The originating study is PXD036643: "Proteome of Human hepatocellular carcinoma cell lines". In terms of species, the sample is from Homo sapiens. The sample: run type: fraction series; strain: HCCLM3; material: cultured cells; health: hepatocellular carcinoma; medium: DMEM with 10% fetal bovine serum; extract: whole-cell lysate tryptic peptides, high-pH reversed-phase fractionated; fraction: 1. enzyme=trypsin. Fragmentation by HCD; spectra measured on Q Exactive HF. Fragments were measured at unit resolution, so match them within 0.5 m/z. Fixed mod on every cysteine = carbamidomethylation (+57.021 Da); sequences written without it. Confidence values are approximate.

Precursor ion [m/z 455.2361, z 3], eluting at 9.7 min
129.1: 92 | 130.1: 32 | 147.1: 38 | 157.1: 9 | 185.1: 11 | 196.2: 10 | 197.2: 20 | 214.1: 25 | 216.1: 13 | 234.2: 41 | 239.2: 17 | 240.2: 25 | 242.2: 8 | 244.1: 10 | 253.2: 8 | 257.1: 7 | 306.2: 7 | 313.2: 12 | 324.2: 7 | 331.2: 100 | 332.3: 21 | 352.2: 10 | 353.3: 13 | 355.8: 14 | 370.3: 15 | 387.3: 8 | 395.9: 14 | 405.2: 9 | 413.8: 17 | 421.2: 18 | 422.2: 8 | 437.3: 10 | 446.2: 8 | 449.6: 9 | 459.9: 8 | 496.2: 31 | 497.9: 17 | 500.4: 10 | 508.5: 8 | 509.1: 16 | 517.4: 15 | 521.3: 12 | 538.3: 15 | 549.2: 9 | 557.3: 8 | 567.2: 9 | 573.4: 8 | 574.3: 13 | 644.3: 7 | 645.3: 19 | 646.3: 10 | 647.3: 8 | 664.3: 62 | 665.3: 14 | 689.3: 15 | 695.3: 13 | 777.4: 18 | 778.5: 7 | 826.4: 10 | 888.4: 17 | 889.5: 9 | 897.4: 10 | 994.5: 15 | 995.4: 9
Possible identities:
1. KQLPAHDQDPSK [99%]
Molecular formula: C58H94N18O20 | Share of listed intensity explained: 50% | Backbone bonds with an ion: 10 of 11 | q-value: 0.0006
Ion assignments: 129.1 (y1-H2O or b2 2+), 147.1 (y1), 216.1 (y2-H2O), 234.2 (y2), 239.2 (b2-H2O), 257.1 (b2), 313.2 (y3-H2O), 331.2 (y3), 352.2 (b3-H2O), 353.3 (b3-NH3), 370.3 (b3), 395.9 (b7 2+), 413.8 (y7 2+), 446.2 (y4), 459.9 (b8 2+), 497.9 (y9 2+), 508.5 (b9-H2O 2+), 517.4 (b9 2+), 521.3 (b5-NH3), 538.3 (b5), 574.3 (y5), 689.3 (y6), 826.4 (y7), 897.4 (y8), 994.5 (y9), 995.4 (y9 M+1)